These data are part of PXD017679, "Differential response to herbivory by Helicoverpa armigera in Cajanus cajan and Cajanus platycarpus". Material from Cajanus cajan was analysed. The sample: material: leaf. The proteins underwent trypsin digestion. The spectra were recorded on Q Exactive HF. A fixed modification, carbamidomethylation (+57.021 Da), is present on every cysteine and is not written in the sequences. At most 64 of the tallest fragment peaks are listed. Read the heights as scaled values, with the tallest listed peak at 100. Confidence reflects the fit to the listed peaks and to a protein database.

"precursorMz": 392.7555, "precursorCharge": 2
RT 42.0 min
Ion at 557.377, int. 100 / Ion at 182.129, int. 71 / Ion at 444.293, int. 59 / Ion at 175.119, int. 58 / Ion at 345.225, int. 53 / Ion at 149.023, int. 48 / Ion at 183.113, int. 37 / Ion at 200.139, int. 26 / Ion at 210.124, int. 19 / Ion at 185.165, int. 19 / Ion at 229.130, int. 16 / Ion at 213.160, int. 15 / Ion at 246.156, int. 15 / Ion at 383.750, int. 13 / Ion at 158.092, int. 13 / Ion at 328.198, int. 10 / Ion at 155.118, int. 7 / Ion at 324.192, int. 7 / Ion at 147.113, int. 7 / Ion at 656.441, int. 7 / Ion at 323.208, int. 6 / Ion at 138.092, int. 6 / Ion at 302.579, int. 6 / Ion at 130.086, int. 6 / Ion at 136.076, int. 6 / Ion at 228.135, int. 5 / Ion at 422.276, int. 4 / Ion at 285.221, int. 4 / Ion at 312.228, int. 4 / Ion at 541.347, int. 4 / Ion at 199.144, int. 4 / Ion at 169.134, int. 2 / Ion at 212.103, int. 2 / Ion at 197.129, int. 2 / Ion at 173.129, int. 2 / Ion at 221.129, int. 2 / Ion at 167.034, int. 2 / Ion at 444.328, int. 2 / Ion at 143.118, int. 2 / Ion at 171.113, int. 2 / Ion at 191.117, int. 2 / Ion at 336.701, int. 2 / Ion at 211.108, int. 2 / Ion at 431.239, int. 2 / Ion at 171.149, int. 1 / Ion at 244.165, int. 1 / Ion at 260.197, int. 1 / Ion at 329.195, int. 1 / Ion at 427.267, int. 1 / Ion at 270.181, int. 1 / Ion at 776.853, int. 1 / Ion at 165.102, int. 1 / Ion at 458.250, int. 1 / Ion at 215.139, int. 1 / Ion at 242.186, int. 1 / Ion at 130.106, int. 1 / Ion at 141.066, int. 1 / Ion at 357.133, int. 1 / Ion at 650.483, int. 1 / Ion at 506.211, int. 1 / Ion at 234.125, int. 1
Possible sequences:
1. QVLVVAR - very high, 99%
Formula: C35H65N11O9; Explained intensity: 66%; Backbone bonds with an ion: 6 of 6; Order not fixed by the main ion series: none
Peak annotations:
Ion at 557.377, int. 100 y5 / Ion at 182.129, int. 71 none / Ion at 444.293, int. 59 y4 / Ion at 175.119, int. 58 y1 / Ion at 345.225, int. 53 y3 / Ion at 149.023, int. 48 none / Ion at 183.113, int. 37 none / Ion at 200.139, int. 26 a2 / Ion at 210.124, int. 19 b2-H2O / Ion at 185.165, int. 19 int(VL-CO) / Ion at 229.130, int. 16 y2-NH3 / Ion at 213.160, int. 15 int(VL) / Ion at 246.156, int. 15 y2 / Ion at 383.750, int. 13 precursor-H2O++ / Ion at 158.092, int. 13 y1-NH3 / Ion at 328.198, int. 10 y3-NH3 / Ion at 155.118, int. 7 none / Ion at 324.192, int. 7 b3-NH3 / Ion at 147.113, int. 7 none / Ion at 656.441, int. 7 y6 / Ion at 323.208, int. 6 b3-H2O / Ion at 138.092, int. 6 none / Ion at 302.579, int. 6 none / Ion at 130.086, int. 6 none / Ion at 136.076, int. 6 none / Ion at 228.135, int. 5 b2 / Ion at 422.276, int. 4 b4-H2O / Ion at 285.221, int. 4 none / Ion at 312.228, int. 4 int(VLV) / Ion at 541.347, int. 4 none / Ion at 199.144, int. 4 int(VV) / Ion at 169.134, int. 2 none / Ion at 212.103, int. 2 none / Ion at 197.129, int. 2 none / Ion at 173.129, int. 2 none / Ion at 221.129, int. 2 none / Ion at 167.034, int. 2 none / Ion at 444.328, int. 2 none / Ion at 143.118, int. 2 int(VA-CO) / Ion at 171.113, int. 2 int(VA) / Ion at 191.117, int. 2 none / Ion at 336.701, int. 2 none / Ion at 211.108, int. 2 b2-NH3 / Ion at 431.239, int. 2 none / Ion at 171.149, int. 1 int(VV-CO) / Ion at 244.165, int. 1 none / Ion at 260.197, int. 1 none / Ion at 329.195, int. 1 none / Ion at 427.267, int. 1 y4-NH3 / Ion at 270.181, int. 1 int(VVA) / Ion at 776.853, int. 1 none / Ion at 165.102, int. 1 none / Ion at 458.250, int. 1 none / Ion at 215.139, int. 1 none / Ion at 242.186, int. 1 none / Ion at 130.106, int. 1 none / Ion at 141.066, int. 1 none / Ion at 357.133, int. 1 none / Ion at 650.483, int. 1 none / Ion at 506.211, int. 1 none / Ion at 234.125, int. 1 none